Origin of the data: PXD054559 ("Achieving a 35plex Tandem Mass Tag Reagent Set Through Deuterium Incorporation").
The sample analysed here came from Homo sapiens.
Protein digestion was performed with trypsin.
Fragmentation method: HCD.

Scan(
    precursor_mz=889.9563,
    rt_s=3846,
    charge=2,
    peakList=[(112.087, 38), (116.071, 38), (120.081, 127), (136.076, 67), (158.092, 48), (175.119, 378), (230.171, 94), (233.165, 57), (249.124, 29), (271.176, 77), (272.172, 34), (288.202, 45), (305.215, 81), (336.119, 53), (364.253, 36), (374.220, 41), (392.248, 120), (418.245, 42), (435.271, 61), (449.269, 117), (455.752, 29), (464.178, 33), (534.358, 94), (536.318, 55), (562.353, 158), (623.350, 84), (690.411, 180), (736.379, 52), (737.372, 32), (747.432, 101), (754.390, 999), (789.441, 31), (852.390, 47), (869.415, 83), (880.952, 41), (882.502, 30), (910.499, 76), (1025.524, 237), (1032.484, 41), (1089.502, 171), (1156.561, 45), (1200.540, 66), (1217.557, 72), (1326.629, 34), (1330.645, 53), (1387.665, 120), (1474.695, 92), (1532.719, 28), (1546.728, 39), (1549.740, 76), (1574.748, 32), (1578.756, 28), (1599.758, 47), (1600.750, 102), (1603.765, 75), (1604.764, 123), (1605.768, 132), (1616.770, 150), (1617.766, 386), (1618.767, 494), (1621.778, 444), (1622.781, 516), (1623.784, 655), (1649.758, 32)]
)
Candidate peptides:
* [TMTpro]-SGLQGYDMSTFIR (confidence 0.99)
Theoretical neutral mass: 1777.8994 Da; Bond coverage: 12 of 12; Source protein: Phosphatidylinositol-binding clathrin assembly protein (PICALM, Q13492); Residues: 113-125; Protein's organism: Homo sapiens; Residues the ladder does not order: none
Marked peaks:
ion	m/z
y1	175.119
y2	288.202
y3	435.271
y4	536.318
y5	623.350
y6	754.390
y7	869.415
y8	1032.484
y9	1089.502
y10	1217.557
y11	1330.645
y12	1387.665
b1	392.248
b2	449.269
b3	562.353
b4	690.411
b5	747.432
b6	910.499
b7	1025.524
b8	1156.561
y1-NH3	158.092
y2-NH3	271.176
y3-NH3	418.245
y6-H2O	736.379
y7-NH3	852.390
y10-NH3	1200.540
b10-H2O	1326.629
b11-NH3	1474.695
a1	364.253
a3	534.358
a6	882.502
precursor-H2O++	880.952
internal TF	249.124
internal GYD	336.119
internal QGYD	464.178
immonium R-NH3	112.087
immonium F	120.081
immonium Y	136.076
cleaved tag	305.215